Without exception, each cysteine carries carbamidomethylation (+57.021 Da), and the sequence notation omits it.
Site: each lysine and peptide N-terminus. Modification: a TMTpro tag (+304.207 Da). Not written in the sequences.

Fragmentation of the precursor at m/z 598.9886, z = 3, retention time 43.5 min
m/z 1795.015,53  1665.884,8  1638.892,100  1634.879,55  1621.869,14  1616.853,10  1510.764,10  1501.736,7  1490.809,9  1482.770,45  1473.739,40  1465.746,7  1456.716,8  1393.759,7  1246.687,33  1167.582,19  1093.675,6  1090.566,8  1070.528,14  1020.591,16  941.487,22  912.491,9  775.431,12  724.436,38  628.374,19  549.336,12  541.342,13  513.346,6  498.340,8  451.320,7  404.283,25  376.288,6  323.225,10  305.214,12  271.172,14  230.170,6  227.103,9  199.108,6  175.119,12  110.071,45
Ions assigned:
y1 +R: 175.119
y4 +ILP: 498.340
y6 +PE: 724.436
y8 +GC: 941.487
y9 +E: 1070.528
y10 +P: 1167.582
b1 +V: 404.283
b2 +H: 541.342
b2 2+: 271.172
b3 +S: 628.374
a1: 376.288
a2: 513.346
imm H: 110.071
cleaved tag: 305.214
Likeliest peptide: VHSPEGCPEILPR (99%)
Chemical formula: C72[13C]7H128N20[15N]2O23S; Explained intensity: 33%; Bond coverage: 8 of 12; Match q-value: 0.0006; Source protein: Plexin-A3 (Plxna3, D3ZPX4); Organism: Rattus norvegicus; Measured neutral mass: 1793.944 Da; Order not fixed by the main ion series: G6-C7, P8-E9, I10-P12

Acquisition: In terms of species, the sample is from Rattus norvegicus. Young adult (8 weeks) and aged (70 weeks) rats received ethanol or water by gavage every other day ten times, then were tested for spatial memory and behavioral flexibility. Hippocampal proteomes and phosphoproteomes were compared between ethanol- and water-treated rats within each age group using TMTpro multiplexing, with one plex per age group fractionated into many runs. The sample: material: hippocampus; time: aged (70 weeks old at start); tmt mix: ethanol gavage and water gavage rats; fraction: 19. The digesting enzyme was trypsin. Source instrument: Q Exactive HF.